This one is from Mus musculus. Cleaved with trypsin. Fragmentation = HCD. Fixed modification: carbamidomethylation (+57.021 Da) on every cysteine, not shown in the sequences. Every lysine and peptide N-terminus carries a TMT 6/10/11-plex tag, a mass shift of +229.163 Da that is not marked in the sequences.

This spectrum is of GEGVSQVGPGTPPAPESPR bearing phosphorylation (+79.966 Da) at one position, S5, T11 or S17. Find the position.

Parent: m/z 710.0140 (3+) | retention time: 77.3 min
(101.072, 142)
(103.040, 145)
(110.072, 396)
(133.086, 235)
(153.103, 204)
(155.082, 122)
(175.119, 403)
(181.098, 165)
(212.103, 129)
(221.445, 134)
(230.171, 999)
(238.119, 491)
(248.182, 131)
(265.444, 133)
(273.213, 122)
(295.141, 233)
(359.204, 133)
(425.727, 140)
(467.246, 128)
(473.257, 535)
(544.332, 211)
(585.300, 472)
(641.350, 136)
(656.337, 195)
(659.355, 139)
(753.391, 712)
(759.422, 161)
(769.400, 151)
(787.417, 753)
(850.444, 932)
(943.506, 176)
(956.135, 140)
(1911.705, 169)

Checked against b5 at 659.355, b6 at 787.417 and b8 at 943.506: T11 fits, no fit for S5. A modification at T11 accounts for y5 at 585.300, y7 at 753.391 and y8 at 850.444, whereas one at S17 does not. Site: T11. Peptide: GEGVSQVGPGT(ph)PPAPESPR.

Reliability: 0.99
Assignments: 230.171 -> intact tag, 850.444 -> y8, 787.417 -> b6, 753.391 -> y7, 473.257 -> b3, 585.300 -> y5, 175.119 -> y1, 656.337 -> y6, 943.506 -> b8, 759.422 -> a6, 769.400 -> b6-H2O, 101.072 -> imm Q, 425.727 -> y8++, 659.355 -> b5, 641.350 -> b5-H2O, 359.204 -> y3, 212.103 -> int GPG, 467.246 -> y9-H3PO4++, 155.082 -> int GP